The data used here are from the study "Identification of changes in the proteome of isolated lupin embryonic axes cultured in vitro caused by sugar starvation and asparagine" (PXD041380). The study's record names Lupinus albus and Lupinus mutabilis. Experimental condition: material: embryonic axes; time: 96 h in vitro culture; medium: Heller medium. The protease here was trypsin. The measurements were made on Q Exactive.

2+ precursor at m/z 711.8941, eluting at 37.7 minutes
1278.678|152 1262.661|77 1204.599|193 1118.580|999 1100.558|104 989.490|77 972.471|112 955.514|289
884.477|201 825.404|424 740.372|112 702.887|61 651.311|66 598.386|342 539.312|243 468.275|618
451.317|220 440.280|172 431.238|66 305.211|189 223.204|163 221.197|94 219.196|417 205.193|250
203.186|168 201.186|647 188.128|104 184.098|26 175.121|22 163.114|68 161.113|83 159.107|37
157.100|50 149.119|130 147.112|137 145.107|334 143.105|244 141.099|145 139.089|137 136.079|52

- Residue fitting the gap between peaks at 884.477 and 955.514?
  With a residue mass of 71.037, alanine (A) matches the gap of 71.037.

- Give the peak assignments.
  y1 +K[iTRAQ8plex] (451.317), y2 +F (598.386), y5 +GND (884.477), y6 +A (955.514), b1 +[iTRAQ8plex]-Y (468.275), b2 +A (539.312), b5 +GND (825.404), b6 +F (972.471), a1 (440.280), prec-H2O++ (702.887), whole tag (305.211)

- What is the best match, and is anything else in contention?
  1. [iTRAQ8plex]-YAGNDFK[iTRAQ8plex], 0.90

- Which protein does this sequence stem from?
  20 kDa chaperonin, chloroplastic (Lalb_Chr11g0074101, A0A6A4PSP7, Lupinus albus), residues 229 to 235 (other genes whose proteins hold it: 5).

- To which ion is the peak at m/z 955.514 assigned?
  At m/z 955.514: y6, corresponding to the last 6 residues (AGNDFK), charge 1+.

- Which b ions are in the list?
  b1, b2, b5 and b6.